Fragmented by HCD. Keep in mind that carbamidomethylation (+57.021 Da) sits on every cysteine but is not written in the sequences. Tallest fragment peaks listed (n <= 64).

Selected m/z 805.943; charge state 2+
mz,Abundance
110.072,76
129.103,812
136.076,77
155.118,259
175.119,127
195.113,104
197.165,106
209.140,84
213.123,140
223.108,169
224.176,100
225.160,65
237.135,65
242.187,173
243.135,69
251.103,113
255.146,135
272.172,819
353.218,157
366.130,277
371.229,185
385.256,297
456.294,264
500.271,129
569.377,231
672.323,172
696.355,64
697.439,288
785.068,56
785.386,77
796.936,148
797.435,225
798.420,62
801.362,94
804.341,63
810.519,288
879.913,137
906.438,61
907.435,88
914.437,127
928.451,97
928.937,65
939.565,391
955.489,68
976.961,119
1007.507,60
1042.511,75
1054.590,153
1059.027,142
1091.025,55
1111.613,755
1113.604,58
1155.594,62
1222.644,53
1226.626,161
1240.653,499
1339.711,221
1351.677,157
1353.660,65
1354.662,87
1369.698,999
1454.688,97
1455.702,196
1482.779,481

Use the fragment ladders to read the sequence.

The precursor appears at m/z 805.943 with charge 2+; its neutral mass is 1609.871 Da.

y series, read from the C-terminus, starting from water plus a proton (19.018):
y1 175.119: +156.101 = R
y2 272.172: +97.053 = P
y3 385.256: +113.084 = L/I
y4 456.294: +71.038 = A
y5 569.377: +113.083 = L/I
y6 697.439: +128.062 = Q
y7 810.519: +113.080 = L/I
y8 939.565: +129.046 = E
y9 1054.590: +115.025 = D
y10 1111.613: +57.023 = G
y11 1240.653: +129.040 = E
y12 1369.698: +129.045 = E
y13 1482.779: +113.081 = L/I
Difference between MH+ and the last y ion: 128.10 = K

Series: b; read from: N-terminus; start: a proton (1.007):
b2 242.187: +241.180 = perhaps K + L/I (order unknown)
b3 371.229: +129.042 = E
b4 500.271: +129.042 = E
b6 672.323: +172.052 = perhaps D + G (order unknown)
b7 801.362: +129.039 = E
b9 1042.511: +241.149 = perhaps L/I + Q (order unknown)
b10 1155.594: +113.083 = L/I
b11 1226.626: +71.032 = A
b12 1339.711: +113.085 = L/I
How far from the last b ion to MH+ minus water? 253.16 = perhaps P + R (order unknown)

Match = KLEEGDELQLAIPR, mass (calc.) = 1609.868 Da. Telling L from I takes more than these masses.

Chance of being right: 99%
Peak annotations: {"1369.698": "y12", "272.172": "y2", "1111.613": "y10", "1240.653": "y11", "1482.779": "y13", "939.565": "y8", "385.256": "y3", "697.439": "y6", "810.519": "y7", "456.294": "y4", "569.377": "y5", "797.435": "prec-17^2", "1339.711": "b12", "371.229": "b3", "242.187": "b2", "672.323": "b6", "1226.626": "b11", "353.218": "b3-18", "1351.677": "y12-18", "1054.590": "y9", "796.936": "prec-18^2", "255.146": "y2-17", "500.271": "b4", "175.119": "y1", "224.176": "b2-18", "801.362": "b7", "1042.511": "b9", "243.135": "int LE", "225.160": "b2-17", "1155.594": "b10", "1222.644": "y11-18"}